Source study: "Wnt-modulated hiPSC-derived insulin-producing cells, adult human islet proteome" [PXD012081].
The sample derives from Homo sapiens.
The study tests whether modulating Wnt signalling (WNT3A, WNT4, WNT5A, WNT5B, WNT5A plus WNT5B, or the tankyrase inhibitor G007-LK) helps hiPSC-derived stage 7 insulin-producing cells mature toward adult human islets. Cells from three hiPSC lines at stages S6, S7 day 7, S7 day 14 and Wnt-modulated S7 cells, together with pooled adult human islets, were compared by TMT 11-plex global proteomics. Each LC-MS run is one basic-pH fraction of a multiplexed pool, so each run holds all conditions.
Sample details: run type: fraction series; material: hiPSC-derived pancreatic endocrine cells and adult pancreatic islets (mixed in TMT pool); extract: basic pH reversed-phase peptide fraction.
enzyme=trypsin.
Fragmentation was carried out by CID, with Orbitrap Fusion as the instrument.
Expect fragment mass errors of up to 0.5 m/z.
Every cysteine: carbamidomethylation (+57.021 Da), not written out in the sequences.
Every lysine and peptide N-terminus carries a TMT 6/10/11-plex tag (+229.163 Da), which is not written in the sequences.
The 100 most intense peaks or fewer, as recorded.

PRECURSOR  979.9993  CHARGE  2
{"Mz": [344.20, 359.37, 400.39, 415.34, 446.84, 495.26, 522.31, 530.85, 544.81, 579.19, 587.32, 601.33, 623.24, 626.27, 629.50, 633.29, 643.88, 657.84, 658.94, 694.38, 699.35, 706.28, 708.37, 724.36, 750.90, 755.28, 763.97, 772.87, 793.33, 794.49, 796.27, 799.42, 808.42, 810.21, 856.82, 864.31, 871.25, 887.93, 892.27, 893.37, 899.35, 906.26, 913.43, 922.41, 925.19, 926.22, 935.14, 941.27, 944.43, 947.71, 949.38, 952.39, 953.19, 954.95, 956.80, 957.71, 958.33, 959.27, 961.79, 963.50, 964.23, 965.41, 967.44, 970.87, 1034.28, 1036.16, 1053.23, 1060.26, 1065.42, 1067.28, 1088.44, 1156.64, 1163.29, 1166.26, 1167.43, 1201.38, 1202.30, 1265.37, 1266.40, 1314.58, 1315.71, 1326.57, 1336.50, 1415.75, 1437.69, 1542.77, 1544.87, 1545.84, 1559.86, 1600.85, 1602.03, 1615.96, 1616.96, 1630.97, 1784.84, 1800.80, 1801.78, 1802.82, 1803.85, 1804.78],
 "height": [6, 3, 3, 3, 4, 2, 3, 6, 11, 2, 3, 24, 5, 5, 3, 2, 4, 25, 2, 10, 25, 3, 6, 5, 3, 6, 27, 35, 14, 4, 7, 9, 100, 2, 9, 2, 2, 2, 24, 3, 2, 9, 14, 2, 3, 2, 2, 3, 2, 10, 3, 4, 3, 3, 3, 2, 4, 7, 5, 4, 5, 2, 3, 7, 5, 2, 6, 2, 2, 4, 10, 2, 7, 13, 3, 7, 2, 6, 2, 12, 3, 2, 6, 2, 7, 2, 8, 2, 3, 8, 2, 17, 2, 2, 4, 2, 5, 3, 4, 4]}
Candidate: EYTAVLQEYSELER - 90%
Mods: only the fixed ones
Molecular formula: C84[13C]4H136N19[15N]O30
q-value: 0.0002
Measured neutral mass: 1957.984 Da
Order taken from the database: E1-Y2, S10-E11, L12-E13
Peak annotations: b_2 = 522.31, b_3 = 623.24, y_5 = 633.29, b_4 = 694.38, b_5 = 793.33, b_5 iso1 = 794.49, y_6 = 796.27, b_6 = 906.26, y_7 = 925.19, y_7 iso1 = 926.22, y_9 = 1166.26, y_9 iso1 = 1167.43, b_9 = 1326.57, y_11 = 1336.50, y_12 = 1437.69, b_11 = 1542.77, b_13 = 1784.84